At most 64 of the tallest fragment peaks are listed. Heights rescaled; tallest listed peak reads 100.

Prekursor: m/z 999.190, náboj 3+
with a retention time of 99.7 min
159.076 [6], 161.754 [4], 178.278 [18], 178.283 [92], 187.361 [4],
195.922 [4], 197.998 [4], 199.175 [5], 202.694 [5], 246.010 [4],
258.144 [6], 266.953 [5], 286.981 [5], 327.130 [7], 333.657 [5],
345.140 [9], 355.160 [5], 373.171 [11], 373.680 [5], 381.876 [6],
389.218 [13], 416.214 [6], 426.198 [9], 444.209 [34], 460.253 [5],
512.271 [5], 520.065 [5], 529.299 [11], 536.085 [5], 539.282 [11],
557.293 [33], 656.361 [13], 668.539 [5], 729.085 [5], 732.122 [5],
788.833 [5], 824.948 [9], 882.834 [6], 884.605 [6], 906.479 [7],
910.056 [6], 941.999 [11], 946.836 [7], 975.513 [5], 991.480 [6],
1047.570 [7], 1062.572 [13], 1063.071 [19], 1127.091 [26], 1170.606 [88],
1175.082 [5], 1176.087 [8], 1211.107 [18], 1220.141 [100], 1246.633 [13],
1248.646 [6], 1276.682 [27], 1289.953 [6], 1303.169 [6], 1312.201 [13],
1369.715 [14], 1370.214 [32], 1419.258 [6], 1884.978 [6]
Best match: SAVDAIVSEQLAYFLEENRDTATLLVK 90%
PTMs: none
Elemental formula: C133H215N33O45
Calculated monoisotopic mass: 2994.5550 Da
Cleavages seen: 11 of 26
From protein: DNA topoisomerase 4 subunit B (parE, Q59192)
Residues: 350-376
Measured neutral mass: 2994.548 Da
Residues the ladder does not order: S1-A2, Q10-L11, F14-K27
Annotation: {"159.076": "b2", "258.144": "b3", "327.130": "internal-SEQ-H2O", "345.140": "internal-SEQ", "355.160": "b4-H2O", "373.171": "b4", "416.214": "a5", "426.198": "b5-H2O", "444.209": "b5", "529.299": "a6", "539.282": "b6-H2O", "557.293": "b6", "656.361": "b7", "824.948": "y14^2+", "906.479": "y15^2+", "941.999": "y16^2+", "1062.572": "y18^2+", "1063.071": "y18^2+ M+1", "1127.091": "y19^2+", "1170.606": "y20^2+", "1220.141": "y21^2+", "1276.682": "y22^2+", "1312.201": "y23^2+", "1369.715": "y24^2+", "1370.214": "y24^2+ M+1", "1419.258": "y25^2+"}

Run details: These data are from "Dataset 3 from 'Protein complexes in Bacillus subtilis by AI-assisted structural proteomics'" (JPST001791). The analysed material came from Bacillus subtilis subsp. subtilis str. 168. Conditions of this sample: strain: 168; material: cells, soluble proteome; treatment: in-cell crosslinking with DSSO; extract: crosslinked peptides enriched by cation exchange and size exclusion chromatography. The protein sample was treated with trypsin for digestion. Acquisition was done on Orbitrap Fusion Lumos.